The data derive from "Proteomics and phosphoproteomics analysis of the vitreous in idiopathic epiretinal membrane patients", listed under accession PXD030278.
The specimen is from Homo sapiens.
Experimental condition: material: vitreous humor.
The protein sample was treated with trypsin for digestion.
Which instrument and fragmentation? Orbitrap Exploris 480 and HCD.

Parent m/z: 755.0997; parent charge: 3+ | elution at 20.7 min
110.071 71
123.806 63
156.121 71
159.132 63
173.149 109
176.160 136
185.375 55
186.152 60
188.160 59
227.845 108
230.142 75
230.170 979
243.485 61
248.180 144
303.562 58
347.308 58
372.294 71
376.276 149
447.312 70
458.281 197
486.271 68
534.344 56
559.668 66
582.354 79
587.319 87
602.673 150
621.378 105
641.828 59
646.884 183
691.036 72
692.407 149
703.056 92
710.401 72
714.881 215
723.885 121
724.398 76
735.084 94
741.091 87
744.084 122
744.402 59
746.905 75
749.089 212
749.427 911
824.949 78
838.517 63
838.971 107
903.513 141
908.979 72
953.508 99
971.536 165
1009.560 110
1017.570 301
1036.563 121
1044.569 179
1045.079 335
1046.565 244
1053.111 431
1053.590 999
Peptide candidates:
- [TMT6plex]-LDELRDE[Carbamidomethyl]GK[TMT6plex]ASSAK[TMT6plex] [moderate, 70%]
Annotation:
110.071 71 n/a
123.806 63 n/a
156.121 71 n/a
159.132 63 n/a
173.149 109 n/a
176.160 136 n/a
185.375 55 n/a
186.152 60 n/a
188.160 59 n/a
227.845 108 n/a
230.142 75 n/a
230.170 979 intact tag
243.485 61 n/a
248.180 144 n/a
303.562 58 n/a
347.308 58 n/a
372.294 71 n/a
376.276 149 y1
447.312 70 y2
458.281 197 b2
486.271 68 b6++
534.344 56 y3
559.668 66 n/a
582.354 79 n/a
587.319 87 b3
602.673 150 y12+++
621.378 105 y4
641.828 59 n/a
646.884 183 y8++
691.036 72 n/a
692.407 149 y5
703.056 92 n/a
710.401 72 n/a
714.881 215 n/a
723.885 121 n/a
724.398 76 n/a
735.084 94 n/a
741.091 87 n/a
744.084 122 n/a
744.402 59 n/a
746.905 75 n/a
749.089 212 precursor-H2O+++
749.427 911 precursor-NH3+++
824.949 78 n/a
838.517 63 n/a
838.971 107 n/a
903.513 141 y12++
908.979 72 b12++
953.508 99 b6-H2O
971.536 165 b6
1009.560 110 n/a
1017.570 301 n/a
1036.563 121 n/a
1044.569 179 n/a
1045.079 335 n/a
1046.565 244 n/a
1053.111 431 n/a
1053.590 999 n/a